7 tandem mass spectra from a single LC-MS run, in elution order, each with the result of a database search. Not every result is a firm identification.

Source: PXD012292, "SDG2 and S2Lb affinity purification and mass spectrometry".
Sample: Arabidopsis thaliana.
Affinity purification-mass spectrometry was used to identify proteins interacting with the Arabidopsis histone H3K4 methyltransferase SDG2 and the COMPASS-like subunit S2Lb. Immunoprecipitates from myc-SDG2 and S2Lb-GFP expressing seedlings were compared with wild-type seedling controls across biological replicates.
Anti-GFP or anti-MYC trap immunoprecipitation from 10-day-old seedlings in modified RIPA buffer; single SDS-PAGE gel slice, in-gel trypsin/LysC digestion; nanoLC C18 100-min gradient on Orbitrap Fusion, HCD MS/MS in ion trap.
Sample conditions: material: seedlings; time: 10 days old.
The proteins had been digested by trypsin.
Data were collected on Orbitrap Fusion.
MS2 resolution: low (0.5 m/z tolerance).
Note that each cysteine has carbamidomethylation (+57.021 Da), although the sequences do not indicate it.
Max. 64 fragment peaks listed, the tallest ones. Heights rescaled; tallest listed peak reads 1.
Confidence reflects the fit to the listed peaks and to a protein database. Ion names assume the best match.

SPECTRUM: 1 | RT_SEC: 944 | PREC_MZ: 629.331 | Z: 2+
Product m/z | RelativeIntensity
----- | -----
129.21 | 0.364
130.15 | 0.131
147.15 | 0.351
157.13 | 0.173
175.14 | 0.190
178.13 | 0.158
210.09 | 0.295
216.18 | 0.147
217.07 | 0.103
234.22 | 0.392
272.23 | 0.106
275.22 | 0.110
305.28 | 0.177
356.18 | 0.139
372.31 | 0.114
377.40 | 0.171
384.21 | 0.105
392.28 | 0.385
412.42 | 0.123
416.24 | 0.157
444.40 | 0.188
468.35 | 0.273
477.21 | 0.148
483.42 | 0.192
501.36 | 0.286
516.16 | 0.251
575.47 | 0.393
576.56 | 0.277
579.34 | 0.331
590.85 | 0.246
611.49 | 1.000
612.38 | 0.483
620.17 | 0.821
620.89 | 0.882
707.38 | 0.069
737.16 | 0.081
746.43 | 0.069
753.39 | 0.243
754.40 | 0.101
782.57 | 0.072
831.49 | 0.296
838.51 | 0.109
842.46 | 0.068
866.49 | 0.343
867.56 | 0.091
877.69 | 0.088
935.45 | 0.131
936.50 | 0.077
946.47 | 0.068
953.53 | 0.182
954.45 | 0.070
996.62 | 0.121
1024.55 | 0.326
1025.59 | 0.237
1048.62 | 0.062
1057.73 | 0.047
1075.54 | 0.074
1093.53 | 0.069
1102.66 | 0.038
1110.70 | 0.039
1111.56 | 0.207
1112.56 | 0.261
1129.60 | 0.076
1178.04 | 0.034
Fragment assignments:
ion	m/z
y1 +K	147.15
y2 +S	234.22
y3 +A	305.28
y4 +S	392.28
b3 +RAQ	356.18
b8	753.39
b8^2	377.40
b9 +I	866.49
b10 +S	953.53
b11 +A	1024.55
b12 +S	1111.56
y2-H2O	216.18
b2-H2O	210.09
b10-H2O	935.45
b12-H2O	1093.53
a1	129.21
a9	838.51
precursor-H2O^2	620.17
b8 iso1	754.40
b9 iso1	867.56
b10 iso1	954.45
b11 iso1	1025.59
Proposed sequence: RAQGPDGAISASK
Probability correct: 0.99

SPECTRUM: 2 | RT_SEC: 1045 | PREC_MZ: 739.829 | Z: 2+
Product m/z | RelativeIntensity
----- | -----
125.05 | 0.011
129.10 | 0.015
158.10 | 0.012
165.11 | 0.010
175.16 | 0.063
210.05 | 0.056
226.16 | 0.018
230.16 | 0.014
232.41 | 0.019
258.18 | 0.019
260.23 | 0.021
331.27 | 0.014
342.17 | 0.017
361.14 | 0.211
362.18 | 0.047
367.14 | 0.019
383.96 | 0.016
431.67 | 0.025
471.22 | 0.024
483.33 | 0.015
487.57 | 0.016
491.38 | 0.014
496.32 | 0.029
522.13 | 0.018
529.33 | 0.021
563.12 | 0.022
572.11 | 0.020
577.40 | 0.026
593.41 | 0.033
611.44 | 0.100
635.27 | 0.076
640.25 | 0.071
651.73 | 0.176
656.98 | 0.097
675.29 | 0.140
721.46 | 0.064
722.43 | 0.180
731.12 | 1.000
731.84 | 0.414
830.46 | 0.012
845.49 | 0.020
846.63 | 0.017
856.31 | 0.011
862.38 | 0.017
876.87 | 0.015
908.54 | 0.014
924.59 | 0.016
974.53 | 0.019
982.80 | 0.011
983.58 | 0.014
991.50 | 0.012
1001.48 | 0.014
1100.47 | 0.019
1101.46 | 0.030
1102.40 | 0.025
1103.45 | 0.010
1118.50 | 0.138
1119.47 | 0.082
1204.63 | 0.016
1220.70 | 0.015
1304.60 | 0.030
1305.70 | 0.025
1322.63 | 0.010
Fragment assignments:
ion	m/z
y1 +R	175.16
y2 +W	361.14
y4 +SE	577.40
y6^2 +ER	431.67
y7^2 +E	496.32
y9^2 +TE	611.44
b9	1118.50
b10 +W	1304.60
y6-NH3	845.49
b4-NH3	471.22
b9-NH3	1101.46
precursor-H2O^2	731.12
y2 iso1	362.18
b9-NH3 iso1	1102.40
b9 iso1	1119.47
b10 iso1	1305.70
Proposed sequence: QETEEERSEWR
Probability correct: 0.99

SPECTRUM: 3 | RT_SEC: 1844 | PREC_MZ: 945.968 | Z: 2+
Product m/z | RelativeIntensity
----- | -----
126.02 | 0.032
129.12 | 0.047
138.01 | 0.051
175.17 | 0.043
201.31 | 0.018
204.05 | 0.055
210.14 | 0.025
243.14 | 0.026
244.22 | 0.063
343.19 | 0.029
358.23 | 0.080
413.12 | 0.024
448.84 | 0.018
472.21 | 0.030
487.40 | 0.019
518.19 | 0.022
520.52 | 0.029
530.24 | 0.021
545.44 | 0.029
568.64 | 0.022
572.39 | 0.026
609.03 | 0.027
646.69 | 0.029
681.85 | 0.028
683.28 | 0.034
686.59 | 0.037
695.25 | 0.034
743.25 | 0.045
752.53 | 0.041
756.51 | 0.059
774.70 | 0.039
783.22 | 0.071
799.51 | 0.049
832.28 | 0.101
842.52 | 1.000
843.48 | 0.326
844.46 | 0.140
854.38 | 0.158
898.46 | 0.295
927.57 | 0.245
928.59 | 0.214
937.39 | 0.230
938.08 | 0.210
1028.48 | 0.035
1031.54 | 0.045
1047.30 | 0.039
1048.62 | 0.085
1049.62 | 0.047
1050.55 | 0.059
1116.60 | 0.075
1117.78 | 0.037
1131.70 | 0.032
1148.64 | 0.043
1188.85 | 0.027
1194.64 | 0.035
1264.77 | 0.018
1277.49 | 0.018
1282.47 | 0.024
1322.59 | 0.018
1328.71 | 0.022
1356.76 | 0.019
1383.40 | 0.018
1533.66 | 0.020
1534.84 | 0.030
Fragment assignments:
ion	m/z
y2 +GK	204.05
y4 +PG	358.23
y5 +N	472.21
y12	1328.71
y15^2 +VHV	832.28
b11	1282.47
b13 +HN	1533.66
y1-H2O	129.12
y3-H2O	243.14
y3-NH3	244.22
b2-H2O	210.14
b5-H2O	545.44
b10-NH3	1194.64
Proposed sequence: QVVHVDCIM[Oxidation]LAHNPGGK
Probability correct: 0.90

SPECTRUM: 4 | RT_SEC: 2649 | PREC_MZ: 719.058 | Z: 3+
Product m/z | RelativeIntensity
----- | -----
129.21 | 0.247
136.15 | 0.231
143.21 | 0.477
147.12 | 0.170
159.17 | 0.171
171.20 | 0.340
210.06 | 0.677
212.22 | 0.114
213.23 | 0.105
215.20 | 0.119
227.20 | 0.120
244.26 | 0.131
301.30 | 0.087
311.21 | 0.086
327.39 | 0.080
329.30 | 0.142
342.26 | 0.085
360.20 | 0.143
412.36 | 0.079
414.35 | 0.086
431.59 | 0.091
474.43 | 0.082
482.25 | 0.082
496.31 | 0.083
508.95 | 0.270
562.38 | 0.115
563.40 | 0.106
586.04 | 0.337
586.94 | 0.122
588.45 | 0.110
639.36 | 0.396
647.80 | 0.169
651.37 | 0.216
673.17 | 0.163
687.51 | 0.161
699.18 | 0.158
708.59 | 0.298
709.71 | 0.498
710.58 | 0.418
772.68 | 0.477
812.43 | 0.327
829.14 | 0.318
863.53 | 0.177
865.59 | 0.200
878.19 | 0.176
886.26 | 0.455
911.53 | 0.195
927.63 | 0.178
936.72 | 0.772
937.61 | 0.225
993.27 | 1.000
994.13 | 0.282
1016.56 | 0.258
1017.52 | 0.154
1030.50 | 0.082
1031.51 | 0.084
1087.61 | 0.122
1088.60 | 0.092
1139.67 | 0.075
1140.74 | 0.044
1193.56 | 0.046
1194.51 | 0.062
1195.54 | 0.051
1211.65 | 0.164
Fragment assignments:
ion	m/z
y1 +K	147.12
y9	1016.56
y9^2	508.95
y10 +A	1087.61
y12^2 +EK	673.17
y13^2 +A	708.59
y14^2 +Q	772.68
y15^2 +I	829.14
y16^2 +N	886.26
y17^2 +T	936.72
y18^2 +L	993.27
b2 +AV	171.20
b11	1139.67
y17-H2O^2	927.63
b5-NH3	482.25
a2	143.21
y9 iso1	1017.52
y10 iso1	1088.60
b11 iso1	1140.74
Proposed sequence: AVLTNIQAEKAPQEVTSEVK
Probability correct: 0.99

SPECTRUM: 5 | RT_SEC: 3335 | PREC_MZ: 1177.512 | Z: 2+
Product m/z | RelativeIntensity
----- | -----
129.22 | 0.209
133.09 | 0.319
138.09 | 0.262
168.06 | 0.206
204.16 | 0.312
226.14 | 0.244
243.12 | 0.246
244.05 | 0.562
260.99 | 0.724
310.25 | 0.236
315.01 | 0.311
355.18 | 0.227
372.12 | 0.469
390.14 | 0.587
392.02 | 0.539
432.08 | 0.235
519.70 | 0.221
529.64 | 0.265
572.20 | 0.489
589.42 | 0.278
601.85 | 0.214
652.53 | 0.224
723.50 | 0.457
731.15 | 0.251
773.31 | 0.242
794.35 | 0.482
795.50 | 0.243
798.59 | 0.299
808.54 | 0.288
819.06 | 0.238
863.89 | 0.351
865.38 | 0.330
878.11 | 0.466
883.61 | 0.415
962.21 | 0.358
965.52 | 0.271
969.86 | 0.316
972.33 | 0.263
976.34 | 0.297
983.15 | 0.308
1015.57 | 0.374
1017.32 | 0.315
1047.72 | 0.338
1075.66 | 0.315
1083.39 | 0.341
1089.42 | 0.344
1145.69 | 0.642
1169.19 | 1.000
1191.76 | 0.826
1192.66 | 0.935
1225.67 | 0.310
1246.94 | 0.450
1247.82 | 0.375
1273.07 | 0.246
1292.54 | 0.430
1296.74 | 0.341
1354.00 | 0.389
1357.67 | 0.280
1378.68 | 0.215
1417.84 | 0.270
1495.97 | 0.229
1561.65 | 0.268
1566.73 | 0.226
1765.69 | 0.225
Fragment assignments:
ion	m/z
y1 +N	133.09
y2 +Q	260.99
y3 +E	390.14
y5 +AQ	589.42
b3 +FDE	392.02
b5 +LM[Oxidation]	652.53
b6 +A	723.50
b7 +A	794.35
b8 +A	865.38
b15^2	819.06
b16 +E	1765.69
b16^2	883.61
b18^2 +AQ	983.15
b19^2 +E	1047.72
y2-H2O	243.12
y9-NH3	972.33
y12-H2O	1357.67
b7 iso1	795.50
Proposed sequence: FDELM[Oxidation]AAANEEKEAAEAQEQN
Probability correct: 0.99

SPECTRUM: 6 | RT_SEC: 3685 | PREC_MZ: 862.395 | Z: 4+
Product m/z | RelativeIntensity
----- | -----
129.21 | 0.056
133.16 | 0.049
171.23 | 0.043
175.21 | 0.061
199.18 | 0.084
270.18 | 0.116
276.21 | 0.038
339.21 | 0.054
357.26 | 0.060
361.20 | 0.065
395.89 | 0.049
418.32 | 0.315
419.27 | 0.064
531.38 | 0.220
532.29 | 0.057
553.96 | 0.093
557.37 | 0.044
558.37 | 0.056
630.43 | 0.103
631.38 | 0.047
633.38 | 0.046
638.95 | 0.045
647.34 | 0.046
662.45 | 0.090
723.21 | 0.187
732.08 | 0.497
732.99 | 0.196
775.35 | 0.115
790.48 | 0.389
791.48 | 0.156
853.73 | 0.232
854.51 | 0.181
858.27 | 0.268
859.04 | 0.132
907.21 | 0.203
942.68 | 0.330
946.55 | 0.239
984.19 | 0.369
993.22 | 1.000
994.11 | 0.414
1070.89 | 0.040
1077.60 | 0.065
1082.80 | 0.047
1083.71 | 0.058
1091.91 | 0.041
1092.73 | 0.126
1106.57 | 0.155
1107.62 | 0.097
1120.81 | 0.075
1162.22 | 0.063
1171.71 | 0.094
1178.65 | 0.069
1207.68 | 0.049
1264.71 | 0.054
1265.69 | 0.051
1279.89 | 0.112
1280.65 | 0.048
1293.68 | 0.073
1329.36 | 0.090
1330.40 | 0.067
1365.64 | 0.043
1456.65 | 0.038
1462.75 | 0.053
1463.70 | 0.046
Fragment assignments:
ion	m/z
y1 +R	175.21
y3 +GE	361.20
y4 +G	418.32
y5 +L	531.38
y6 +V	630.43
y7 +C	790.48
y7^2	395.89
y9 +GV	946.55
y10 +C	1106.57
y10^2	553.96
y11 +T	1207.68
y12 +G	1264.71
y13 +T	1365.64
y14 +P	1462.75
y14^2	732.08
b6	558.37
b11^2	557.37
b12^2 +Y	638.95
b16^2	907.21
b17^2 +A	942.68
b18^2 +T	993.22
b18^3	662.45
b21^2 +PTG	1120.81
b24^2 +TCG	1279.89
b24^3	853.73
b25^2 +V	1329.36
b18-H2O^2	984.19
b22-H2O^2	1162.22
precursor-H2O^4	858.27
y4 iso1	419.27
y5 iso1	532.29
y6 iso1	631.38
y7 iso1	791.48
y10 iso1	1107.62
y12 iso1	1265.69
y14 iso1	1463.70
Proposed sequence: KDATAAGVYVHYYEDEATPTGTCGVCVLGGER
Probability correct: 0.99

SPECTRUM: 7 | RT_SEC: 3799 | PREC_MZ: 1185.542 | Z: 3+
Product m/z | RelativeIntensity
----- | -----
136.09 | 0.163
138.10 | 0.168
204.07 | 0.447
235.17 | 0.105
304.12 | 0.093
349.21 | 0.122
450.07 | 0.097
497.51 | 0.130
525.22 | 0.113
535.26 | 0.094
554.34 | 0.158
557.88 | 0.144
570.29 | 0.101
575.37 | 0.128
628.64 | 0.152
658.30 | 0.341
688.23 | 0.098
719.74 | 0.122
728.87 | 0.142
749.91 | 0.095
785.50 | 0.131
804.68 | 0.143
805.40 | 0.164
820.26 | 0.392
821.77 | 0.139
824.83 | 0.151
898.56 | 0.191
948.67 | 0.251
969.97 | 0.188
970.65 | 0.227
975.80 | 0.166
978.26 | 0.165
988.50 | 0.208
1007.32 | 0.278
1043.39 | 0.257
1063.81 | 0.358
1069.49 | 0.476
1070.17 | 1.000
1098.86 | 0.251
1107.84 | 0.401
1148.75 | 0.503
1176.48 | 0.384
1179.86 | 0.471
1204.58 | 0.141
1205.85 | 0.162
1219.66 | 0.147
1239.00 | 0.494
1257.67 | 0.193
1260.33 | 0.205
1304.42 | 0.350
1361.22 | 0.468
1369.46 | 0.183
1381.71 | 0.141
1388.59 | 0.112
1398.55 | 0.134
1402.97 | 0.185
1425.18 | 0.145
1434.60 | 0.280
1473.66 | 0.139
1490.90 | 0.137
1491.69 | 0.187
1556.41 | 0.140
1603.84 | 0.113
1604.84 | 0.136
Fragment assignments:
ion	m/z
y4	554.34
y8	898.56
y8^2	450.07
y13	1369.46
y14^2 +S	728.87
y20^2	1007.32
y24^2	1239.00
y25^2 +M	1304.42
y28^2 +IM[Oxidation]I	1490.90
y30^2 +PE	1603.84
y30^3	1069.49
y31^3 +N	1107.84
b2 +YA	235.17
b3 +N	349.21
b5 +PE	575.37
b6 +I	688.23
y27-H2O^2	1425.18
y27^2 or b28-H2O^2	1434.60
precursor-H2O^3	1179.86
immonium Y	136.09
Proposed sequence: YANPEIM[Oxidation]IMENGYGEELGASDSVAVGTADHNRK
Probability correct: 0.75
Also possible: YANPEIMIM[Oxidation]ENGYGEELGASDSVAVGTADHNRK (confidence 0.15)
Too few site-determining ions to place the modification firmly.